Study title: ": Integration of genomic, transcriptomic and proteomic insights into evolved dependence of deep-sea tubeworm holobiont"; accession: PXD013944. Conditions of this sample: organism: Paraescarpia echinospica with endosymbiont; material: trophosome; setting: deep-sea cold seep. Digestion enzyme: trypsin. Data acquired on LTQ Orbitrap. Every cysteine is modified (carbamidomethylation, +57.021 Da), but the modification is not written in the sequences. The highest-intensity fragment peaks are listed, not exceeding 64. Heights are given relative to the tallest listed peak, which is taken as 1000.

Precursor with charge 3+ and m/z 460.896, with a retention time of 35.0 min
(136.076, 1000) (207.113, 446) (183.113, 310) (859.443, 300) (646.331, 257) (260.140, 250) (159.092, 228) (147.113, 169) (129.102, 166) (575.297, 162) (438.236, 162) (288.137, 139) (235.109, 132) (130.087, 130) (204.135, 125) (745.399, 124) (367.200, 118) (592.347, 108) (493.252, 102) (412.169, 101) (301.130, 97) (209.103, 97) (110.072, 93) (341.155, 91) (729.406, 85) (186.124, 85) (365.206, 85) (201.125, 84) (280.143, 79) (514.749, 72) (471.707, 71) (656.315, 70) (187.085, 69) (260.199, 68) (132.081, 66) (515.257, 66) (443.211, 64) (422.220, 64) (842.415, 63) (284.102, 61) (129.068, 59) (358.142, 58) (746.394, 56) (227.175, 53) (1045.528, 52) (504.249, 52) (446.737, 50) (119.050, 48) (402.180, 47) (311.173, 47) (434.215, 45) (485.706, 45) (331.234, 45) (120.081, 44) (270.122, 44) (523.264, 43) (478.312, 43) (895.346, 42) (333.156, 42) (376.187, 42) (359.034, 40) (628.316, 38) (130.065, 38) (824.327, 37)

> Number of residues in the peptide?
Its length is 12 residues.

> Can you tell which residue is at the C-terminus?
Lysine [K].

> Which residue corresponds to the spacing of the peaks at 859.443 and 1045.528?
The match is tryptophan (W): gap 186.085, residue mass 186.079.

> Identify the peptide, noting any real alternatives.
YATWNVAHAYGK, probability 0.99

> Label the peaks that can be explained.
110.072: H immonium | 129.102: y1-H2O | 130.087: y1-NH3 | 136.076: Y immonium | 147.113: y1 | 159.092: W immonium | 186.124: y2-H2O | 204.135: y2 | 207.113: a2 | 209.103: AH internal | 235.109: b2 | 260.140: TW-CO internal | 280.143: AHA internal | 288.137: TW internal | 301.130: WN internal | 367.200: y3 | 402.180: TWN internal | 422.220: NVAH internal | 438.236: y4 | 514.749: y9-NH3^2 | 523.264: y9^2 | 575.297: y5 | 646.331: y6 | 745.399: y7 | 842.415: y8-NH3 | 859.443: y8 | 1045.528: y9